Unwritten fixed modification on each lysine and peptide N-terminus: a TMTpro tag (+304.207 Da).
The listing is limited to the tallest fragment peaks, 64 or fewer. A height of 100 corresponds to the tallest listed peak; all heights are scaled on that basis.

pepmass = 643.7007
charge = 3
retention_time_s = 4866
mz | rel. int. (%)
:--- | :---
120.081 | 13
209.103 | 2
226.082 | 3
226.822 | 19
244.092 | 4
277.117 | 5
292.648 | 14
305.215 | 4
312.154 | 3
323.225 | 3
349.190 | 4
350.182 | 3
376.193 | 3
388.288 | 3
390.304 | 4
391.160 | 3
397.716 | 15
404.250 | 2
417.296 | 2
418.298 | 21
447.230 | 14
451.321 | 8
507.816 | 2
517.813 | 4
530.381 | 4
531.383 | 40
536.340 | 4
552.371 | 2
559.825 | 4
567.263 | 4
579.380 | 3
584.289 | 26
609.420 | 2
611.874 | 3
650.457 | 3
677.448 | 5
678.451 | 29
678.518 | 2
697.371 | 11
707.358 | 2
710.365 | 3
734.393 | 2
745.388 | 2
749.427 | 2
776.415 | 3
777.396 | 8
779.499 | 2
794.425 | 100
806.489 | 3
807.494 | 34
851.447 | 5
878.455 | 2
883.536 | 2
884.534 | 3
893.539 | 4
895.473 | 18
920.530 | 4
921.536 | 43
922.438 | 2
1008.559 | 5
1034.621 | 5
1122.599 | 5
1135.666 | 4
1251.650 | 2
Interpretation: ILFENLTPLHANSR
Reliability: 99%
Calculated monoisotopic mass: 1928.0804 Da | Backbone bonds with an ion: 11 of 13 | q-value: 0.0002 | Residues the ladder does not order: N12-R14
Ion assignments: y3+ 376.193 | y4+ 447.230 | y5+ 584.289 | y5++ 292.648 | y6+ 697.371 | y6++ 349.190 | y7+ 794.425 | y7++ 397.716 | y8+ 895.473 | y9+ 1008.559 | y10+ 1122.599 | y11+ 1251.650 | b1+ 418.298 | b2+ 531.383 | b3+ 678.451 | b4+ 807.494 | b5+ 921.536 | b6+ 1034.621 | b7+ 1135.666 | y5-NH3+ 567.263 | y7-H2O+ 776.415 | y7-NH3+ 777.396 | y8-NH3+ 878.455 | a1+ 390.304 | a3+ 650.457 | a4+ 779.499 | a5+ 893.539 | internal HA 209.103 | internal EN-H2O 226.082 | internal EN 244.092 | internal FE 277.117 | internal FEN 391.160 | immonium F 120.081 | whole tag 305.215

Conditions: The peptides result from digestion with trypsin. MS/MS acquired on Orbitrap Fusion Lumos.